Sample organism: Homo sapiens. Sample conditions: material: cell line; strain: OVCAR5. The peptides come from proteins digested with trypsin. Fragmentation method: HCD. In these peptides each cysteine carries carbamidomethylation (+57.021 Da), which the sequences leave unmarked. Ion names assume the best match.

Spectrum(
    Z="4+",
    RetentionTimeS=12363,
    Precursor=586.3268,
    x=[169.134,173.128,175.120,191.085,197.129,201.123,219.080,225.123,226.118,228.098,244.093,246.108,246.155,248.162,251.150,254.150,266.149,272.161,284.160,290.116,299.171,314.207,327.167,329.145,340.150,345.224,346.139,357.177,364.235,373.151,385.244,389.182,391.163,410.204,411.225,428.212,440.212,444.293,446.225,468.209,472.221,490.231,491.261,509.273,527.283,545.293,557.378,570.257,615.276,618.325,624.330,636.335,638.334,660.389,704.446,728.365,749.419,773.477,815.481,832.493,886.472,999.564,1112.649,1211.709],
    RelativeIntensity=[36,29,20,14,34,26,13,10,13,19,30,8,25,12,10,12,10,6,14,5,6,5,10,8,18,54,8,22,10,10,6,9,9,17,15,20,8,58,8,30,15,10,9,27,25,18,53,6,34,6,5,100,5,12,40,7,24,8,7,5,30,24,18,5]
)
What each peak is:
173.128	a2
201.123	b2
228.098	TGS-H2O internal
246.108	TGS internal
248.162	y2
254.150	ATV-H2O internal
272.161	ATV internal
284.160	b3-H2O
290.116	SMA internal
314.207	TVI internal
364.235	IIH internal
385.244	ATVI internal
389.182	PQY internal
391.163	SMAT internal
411.225	y3
428.212	b5-H2O
446.225	b5
490.231	PQYT internal
527.283	b6-H2O
545.293	b6
618.325	y5-H2O
624.330	b7-H2O
636.335	y5
749.419	y6
886.472	y7
999.564	y8
1112.649	y9
1211.709	y10
Best match: VTTGSVPVSMATVIIHIPQYTK
P(correct): 0.99
Modifications: none
Calculated monoisotopic mass: 2341.2716 Da
Cleavages seen: 11 of 21
Taxon: Homo sapiens
Precursor neutral mass: 2341.278 Da
Residues whose order the peaks leave open: V1-T2, T3-S5, P7-T12, P18-Q19, T21-K22